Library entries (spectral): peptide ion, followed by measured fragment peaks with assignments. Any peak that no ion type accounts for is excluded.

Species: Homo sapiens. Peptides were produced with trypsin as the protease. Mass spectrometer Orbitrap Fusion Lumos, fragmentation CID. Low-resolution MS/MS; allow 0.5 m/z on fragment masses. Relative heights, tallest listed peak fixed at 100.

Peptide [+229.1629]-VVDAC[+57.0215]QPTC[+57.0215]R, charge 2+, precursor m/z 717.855
	301.26 ... 10 (a1)
	318.19 ... 3 (y2-NH3)
	329.29 ... 18 (b1)
	400.35 ... 2 (a2)
	428.32 ... 11 (b2)
	429.23 ... 2 (b2 M+1)
	516.18 ... 10 (y4-NH3)
	517.10 ... 2 (y4-NH3 M+1)
	533.24 ... 15 (y4)
	543.33 ... 88 (b3)
	544.28 ... 8 (b3 M+1)
	614.43 ... 9 (b4)
	644.28 ... 2 (y5-NH3)
	661.32 ... 4 (y5)
	709.14 ... 22 (parent-H2O++)
	746.38 ... 3 (a5)
	774.43 ... 9 (b5)
	821.43 ... 9 (y6)
	892.41 ... 100 (y7)
	893.41 ... 14 (y7 M+1)
	902.51 ... 30 (b6)
	903.55 ... 4 (b6 M+1)
	1007.64 ... 21 (y8)
	1100.72 ... 5 (b8)
	1106.51 ... 35 (y9)
	1107.65 ... 5 (y9 M+1)
	1260.62 ... 5 (b9)
Reliability: confident, 99%

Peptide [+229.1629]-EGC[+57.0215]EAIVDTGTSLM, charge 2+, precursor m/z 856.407
	508.17 ... 6 (y5)
	609.27 ... 10 (y6)
	724.26 ... 46 (y7)
	725.35 ... 13 (y7 M+1)
	776.26 ... 10 (b5)
	823.49 ... 46 (y8)
	889.56 ... 68 (b6)
	936.48 ... 6 (y9)
	988.64 ... 100 (b7)
	1103.60 ... 24 (b8)
	1204.77 ... 24 (b9)
	1261.61 ... 4 (b10)
	1362.61 ... 9 (b11)
	1449.68 ... 6 (b12)
Reliability: confident, 99%

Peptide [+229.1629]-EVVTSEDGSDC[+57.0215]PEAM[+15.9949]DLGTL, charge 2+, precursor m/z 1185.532
	458.27 ... 36 (b2)
	557.32 ... 48 (b3)
	658.38 ... 35 (b4)
	718.28 ... 12 (y7-H2O)
	745.40 ... 31 (b5)
	746.43 ... 10 (b5 M+1)
	874.40 ... 41 (b6)
	962.48 ... 75 (y9)
	989.56 ... 45 (b7)
	990.53 ... 26 (b7 M+1)
	1046.52 ... 13 (b8)
	1104.51 ... 15 (y10-H2O)
	1105.59 ... 19 (a9)
	1122.39 ... 52 (y10)
	1133.52 ... 31 (b9)
	1248.55 ... 48 (b10)
	1381.62 ... 16 (y13)
	1408.64 ... 100 (b11)
	1634.64 ... 29 (b13)
Reliability: confident, 99%

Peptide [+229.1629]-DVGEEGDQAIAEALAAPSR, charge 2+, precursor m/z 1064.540
	345.17 ... 23 (b1)
	359.15 ... 9 (y3)
	416.19 ... 9 (a2)
	430.26 ... 12 (y4)
	444.19 ... 16 (b2)
	501.29 ... 21 (y5 or b3)
	602.29 ... 9 (a4)
	614.22 ... 9 (y6)
	630.25 ... 37 (b4)
	631.31 ... 10 (b4 M+1)
	685.34 ... 38 (y7)
	686.38 ... 16 (y7 M+1)
	731.33 ... 8 (a5)
	759.31 ... 31 (b5)
	760.32 ... 18 (b5 M+1)
	814.34 ... 10 (y8 or y16++)
	885.41 ... 29 (y9)
	931.40 ... 100 (b7)
	932.39 ... 74 (b7 M+1)
	998.61 ... 12 (y10)
	1130.46 ... 20 (b9)
	1180.60 ... 14 (y12-NH3)
	1197.64 ... 47 (y12)
	1243.59 ... 24 (b10)
	1314.67 ... 10 (b11)
	1369.70 ... 24 (y14)
	1443.65 ... 16 (b12)
	1498.71 ... 15 (y15)
	1514.69 ... 9 (b13)
	1684.76 ... 11 (y17)
	1698.73 ... 8 (b15)
	1769.80 ... 9 (b16)
Reliability: confident, 99%

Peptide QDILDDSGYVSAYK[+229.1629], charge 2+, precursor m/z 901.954
	376.23 ... 39 (y1)
	539.32 ... 40 (y2)
	540.36 ... 16 (y2 M+1)
	610.32 ... 34 (y3)
	697.44 ... 100 (y4)
	700.35 ... 15 (b6)
	796.42 ... 44 (y5)
	837.96 ... 14 (y13++)
	959.51 ... 23 (y6)
	1016.54 ... 18 (y7)
	1106.50 ... 28 (b10)
Reliability: confident, 99%